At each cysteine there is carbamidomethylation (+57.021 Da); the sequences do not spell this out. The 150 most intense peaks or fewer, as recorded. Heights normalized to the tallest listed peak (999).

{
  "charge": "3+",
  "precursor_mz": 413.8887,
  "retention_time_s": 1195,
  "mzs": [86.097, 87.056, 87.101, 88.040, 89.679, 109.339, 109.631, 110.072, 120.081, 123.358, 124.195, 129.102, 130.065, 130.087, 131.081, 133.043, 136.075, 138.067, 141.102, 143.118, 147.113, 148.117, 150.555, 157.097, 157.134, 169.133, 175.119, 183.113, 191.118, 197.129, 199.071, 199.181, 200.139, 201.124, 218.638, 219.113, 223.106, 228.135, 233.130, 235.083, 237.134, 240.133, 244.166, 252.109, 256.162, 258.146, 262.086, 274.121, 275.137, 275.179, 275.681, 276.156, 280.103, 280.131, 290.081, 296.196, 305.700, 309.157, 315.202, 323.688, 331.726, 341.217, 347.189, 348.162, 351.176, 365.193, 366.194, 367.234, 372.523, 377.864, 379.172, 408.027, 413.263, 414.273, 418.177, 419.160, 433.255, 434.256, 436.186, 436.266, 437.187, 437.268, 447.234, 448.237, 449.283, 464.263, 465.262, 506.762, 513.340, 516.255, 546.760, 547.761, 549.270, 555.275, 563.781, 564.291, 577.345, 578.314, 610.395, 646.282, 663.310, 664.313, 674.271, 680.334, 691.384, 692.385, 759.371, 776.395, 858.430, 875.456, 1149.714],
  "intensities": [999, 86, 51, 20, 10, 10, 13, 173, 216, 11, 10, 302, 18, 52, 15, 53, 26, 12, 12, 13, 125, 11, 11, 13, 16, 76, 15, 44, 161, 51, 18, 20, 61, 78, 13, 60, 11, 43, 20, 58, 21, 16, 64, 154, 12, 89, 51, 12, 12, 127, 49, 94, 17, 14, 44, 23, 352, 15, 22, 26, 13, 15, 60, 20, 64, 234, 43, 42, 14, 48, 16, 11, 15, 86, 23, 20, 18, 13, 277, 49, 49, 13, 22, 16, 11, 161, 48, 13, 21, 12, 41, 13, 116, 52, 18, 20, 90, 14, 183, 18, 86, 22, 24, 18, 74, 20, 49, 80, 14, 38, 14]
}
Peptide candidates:
#1 LNHVLNICEK (99%)
Elemental formula: C53H90N16O16S
Calculated mass: 1238.6441 Da
Mass error: +0.1 ppm
Bond coverage: 9 of 9
Observed mass: 1238.644 Da
Fragment ions: {"147.113": "y1 +K", "276.156": "y2 +E", "436.186": "y3 +C", "549.270": "y4 +I", "275.137": "y4++", "663.310": "y5 +N", "776.395": "y6 +L", "875.456": "y7 +V", "506.762": "y8++ +H", "563.781": "y9++ +N", "228.135": "b2 +LN", "365.193": "b3 +H", "464.263": "b4 +V", "577.345": "b5 +L", "691.384": "b6 +N", "129.102": "y1-H2O", "130.087": "y1-NH3", "258.146": "y2-H2O", "130.065": "y2-NH3++", "418.177": "y3-H2O", "419.160": "y3-NH3", "646.282": "y5-NH3", "759.371": "y6-NH3", "858.430": "y7-NH3", "555.275": "y9-NH3++", "347.189": "b3-H2O", "348.162": "b3-NH3", "447.234": "b4-NH3", "200.139": "a2", "436.266": "a4", "237.134": "internal HV", "252.109": "internal NH", "262.086": "internal CE-CO", "274.121": "internal IC", "290.081": "internal CE", "341.217": "internal LNI", "351.176": "internal NHV", "86.097": "L/I immonium", "87.056": "N immonium", "110.072": "H immonium", "133.043": "C(cam) immonium", "87.101": "L/I immonium M+1", "148.117": "y1 M+1", "366.194": "b3 M+1", "437.187": "y3 M+1", "437.268": "a4 M+1", "465.262": "b4 M+1", "664.313": "y5 M+1", "692.385": "b6 M+1"}

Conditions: The sample comes from Homo sapiens. The sample: run type: fraction series; strain: Hep3B; material: cells; health: hepatocellular carcinoma; method: Q Exactive, data-dependent LC-MS/MS; fraction: fraction 8. Method used for fragmentation: HCD.